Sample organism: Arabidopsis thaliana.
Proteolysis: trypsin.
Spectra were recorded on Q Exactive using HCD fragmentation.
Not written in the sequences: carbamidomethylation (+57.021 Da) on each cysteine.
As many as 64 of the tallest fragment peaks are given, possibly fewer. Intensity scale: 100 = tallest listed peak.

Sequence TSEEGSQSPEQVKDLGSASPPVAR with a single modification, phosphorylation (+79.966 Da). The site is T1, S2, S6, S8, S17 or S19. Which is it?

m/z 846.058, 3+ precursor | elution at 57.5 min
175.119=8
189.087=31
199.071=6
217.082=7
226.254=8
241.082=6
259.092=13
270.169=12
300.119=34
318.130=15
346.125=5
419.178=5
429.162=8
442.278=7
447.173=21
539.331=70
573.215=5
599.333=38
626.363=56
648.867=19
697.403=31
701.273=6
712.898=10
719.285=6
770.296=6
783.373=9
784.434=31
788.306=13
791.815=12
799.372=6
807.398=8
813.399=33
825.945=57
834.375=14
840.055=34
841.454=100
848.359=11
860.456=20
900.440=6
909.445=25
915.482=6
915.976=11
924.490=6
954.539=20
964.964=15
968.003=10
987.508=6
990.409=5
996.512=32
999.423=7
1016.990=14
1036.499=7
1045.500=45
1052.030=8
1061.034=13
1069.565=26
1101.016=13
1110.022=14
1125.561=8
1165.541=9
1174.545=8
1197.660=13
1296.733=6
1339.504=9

Modification site S8, peptide TSEEGSQS(ph)PEQVKDLGSASPPVAR. S8 fits b7 at 719.285 and y17^2 at 909.445; the alternative, S6, fails to. A modification at S8 accounts for b2 at 189.087, y17^2 at 909.445 and y20^2 at 1045.500, whereas one at S2 does not. It is S8, and not T1, that fits b2 at 189.087, y17^2 at 909.445 and y20^2 at 1045.500.

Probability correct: 0.99
Fragment annotation: y1 +R (175.119) | y4 +PVA (442.278) | y5 +P (539.331) | y5^2 (270.169) | y6 +S (626.363) | y7 +A (697.403) | y8 +S (784.434) | y9 +G (841.454) | y10 +L (954.539) | y11 +D (1069.565) | y12 +K (1197.660) | y12^2 (599.333) | y13 +V (1296.733) | y13^2 (648.867) | y14^2 +Q (712.898) | y16^2 +PE (825.945) | y17^2 +S(ph) (909.445) | y19^2 +SQ (1016.990) | y20^2 +G (1045.500) | y21^2 +E (1110.022) | y22^2 +E (1174.545) | b2 +TS (189.087) | b3 +E (318.130) | b4 +E (447.173) | b7 +GSQ (719.285) | b12 (1339.504) | b14^2 +KD (791.815) | b15^2 +L (848.359) | b19^2 (999.423) | y17-H3PO4^2 (860.456) | y17-H2O^2 (900.440) | y18-H3PO4^2 (924.490) | y18-NH3^2 (964.964) | y19-H3PO4^2 (968.003) | y20-H3PO4^2 (996.512) | y20-H2O^2 (1036.499) | y21-H3PO4^2 (1061.034) | y21-H2O^2 (1101.016) | y22-H3PO4^2 (1125.561) | y22-H2O^2 (1165.541) | b3-H2O (300.119) | b4-H2O (429.162) | b6-H2O (573.215) | b7-H2O (701.273) | b8-H3PO4 (788.306) | b15-H3PO4^2 (799.372) | b19-H2O^2 (990.409) | a4 (419.178) | p-H3PO4^3 (813.399) | p-H2O^3 (840.055) | int. SE-H2O (199.071) | int. SE (217.082) | int. EE-H2O (241.082) | int. EE (259.092) | int. SEE (346.125)